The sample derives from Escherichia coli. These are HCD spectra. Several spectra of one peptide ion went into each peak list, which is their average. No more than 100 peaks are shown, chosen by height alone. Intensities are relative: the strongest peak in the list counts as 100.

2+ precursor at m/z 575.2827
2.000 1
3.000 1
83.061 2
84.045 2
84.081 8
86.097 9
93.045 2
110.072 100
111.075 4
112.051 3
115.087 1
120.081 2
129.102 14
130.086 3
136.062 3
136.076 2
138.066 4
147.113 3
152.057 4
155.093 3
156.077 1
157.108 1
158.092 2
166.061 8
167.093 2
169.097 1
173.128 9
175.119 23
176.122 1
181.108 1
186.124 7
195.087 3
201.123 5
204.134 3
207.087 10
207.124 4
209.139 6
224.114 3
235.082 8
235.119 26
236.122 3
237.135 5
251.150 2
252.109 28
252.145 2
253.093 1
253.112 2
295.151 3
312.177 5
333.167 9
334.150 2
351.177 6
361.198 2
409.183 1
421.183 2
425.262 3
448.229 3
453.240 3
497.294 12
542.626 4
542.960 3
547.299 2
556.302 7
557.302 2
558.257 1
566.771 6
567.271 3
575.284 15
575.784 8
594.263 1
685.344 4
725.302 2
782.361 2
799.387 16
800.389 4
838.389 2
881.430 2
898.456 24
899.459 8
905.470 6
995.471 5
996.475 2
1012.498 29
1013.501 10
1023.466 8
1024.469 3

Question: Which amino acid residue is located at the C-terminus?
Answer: The residue is arginine (R).

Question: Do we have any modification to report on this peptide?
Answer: No modifications to list.

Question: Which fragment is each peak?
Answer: 110.072 is Imm-H; 1012.498 is y8; 252.109 is b2; 898.456 is y7; 175.119 is y1; 799.387 is y6; 575.284 is parent++; 1013.501 is y8 isotope; 86.097 is Imm-L/I; 333.167 is b3-H2O; 899.459 is y7 isotope; 235.082 is b2-NH3; 575.784 is parent++ isotope; 556.302 is y4; 351.177 is b3; 566.771 is parent-NH3++; 995.471 is y8-NH3; 312.177 is y2; 800.389 is y6 isotope; 685.344 is y5; 111.075 is Imm-H isotope; 224.114 is a2; 295.151 is y2-NH3; 567.271 is parent-NH3++ isotope; 425.262 is y3; 838.389 is b7; 782.361 is y6-NH3; 881.430 is y7-NH3; 996.475 is y8-NH3 isotope; 725.302 is b6; 158.092 is y1-NH3; 253.112 is b2 isotope; 334.150 is b3-NH3; 84.045 is Imm-E-H2O; 251.150 is IH internal; 557.302 is y4 isotope; 594.263 is b5; 176.122 is y1 isotope; 157.108 is y1-H2O

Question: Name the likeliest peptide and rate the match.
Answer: HNVNEMIHR
Est. probability: 0.99
Competing matches: n/a

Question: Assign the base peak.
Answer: m/z 110.072 is Imm-H: the immonium ion of histidine.